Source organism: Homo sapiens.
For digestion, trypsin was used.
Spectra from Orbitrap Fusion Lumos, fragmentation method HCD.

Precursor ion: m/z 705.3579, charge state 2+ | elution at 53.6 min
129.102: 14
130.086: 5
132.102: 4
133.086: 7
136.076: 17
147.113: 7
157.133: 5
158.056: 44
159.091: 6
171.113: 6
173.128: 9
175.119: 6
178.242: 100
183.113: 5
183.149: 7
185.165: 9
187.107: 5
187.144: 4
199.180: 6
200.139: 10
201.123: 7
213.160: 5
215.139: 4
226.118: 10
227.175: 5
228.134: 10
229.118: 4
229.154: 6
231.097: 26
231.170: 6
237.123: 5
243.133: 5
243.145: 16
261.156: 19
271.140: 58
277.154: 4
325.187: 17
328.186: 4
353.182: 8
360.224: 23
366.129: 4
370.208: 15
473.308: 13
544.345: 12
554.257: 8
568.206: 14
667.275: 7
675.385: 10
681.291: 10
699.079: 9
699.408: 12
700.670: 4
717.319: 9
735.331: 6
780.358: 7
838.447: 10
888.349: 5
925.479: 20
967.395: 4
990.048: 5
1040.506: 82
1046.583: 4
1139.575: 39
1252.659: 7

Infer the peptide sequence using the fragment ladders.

Converting the precursor at m/z 705.3579 (2+) to neutral mass gives 1408.701 Da.

From the C-terminus, the y series, with water plus one proton (19.018) as its origin:
y1 147.113: +128.095 = K
y2 261.156: +114.043 = N
y3 360.224: +99.068 = V
y4 473.308: +113.084 = L/I
y5 544.345: +71.037 = A
y6 675.385: +131.040 = M
y7 838.447: +163.062 = Y
y8 925.479: +87.032 = S
y9 1040.506: +115.027 = D
y10 1139.575: +99.069 = V
y11 1252.659: +113.084 = L/I
Subtracting the last y ion from MH+: 157.05 = N with the terminal +43.01

Take a proton (1.007) as the start and read the b series from the N-terminus:
b1 158.056: +157.049 = N with the terminal +43.01
b2 271.140: +113.084 = L/I
b3 370.208: +99.068 = V
b ion 735.331: +365.123 = a stretch of undetermined residues

The peptide in the match is [Carbamyl]-NLVDSYMAIVNK, at 1408.702 Da by calculation. Caveat: nothing in these steps tells L from I.

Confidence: 90%
Ions assigned: 129.10 -> y1-H2O, 130.09 -> y1-NH3, 136.08 -> Imm-Y, 147.11 -> y1, 158.06 -> b1, 185.17 -> internal LV-CO, 213.16 -> internal LV, 243.15 -> a2, 261.16 -> y2, 271.14 -> b2, 328.19 -> internal LVD, 353.18 -> b3-NH3, 360.22 -> y3, 366.13 -> internal DSY, 370.21 -> b3, 473.31 -> y4, 544.35 -> y5, 554.26 -> b5-H2O, 675.39 -> y6, 717.32 -> b6-H2O, 735.33 -> b6, 838.45 -> y7, 925.48 -> y8, 1040.51 -> y9, 1139.58 -> y10, 1252.66 -> y11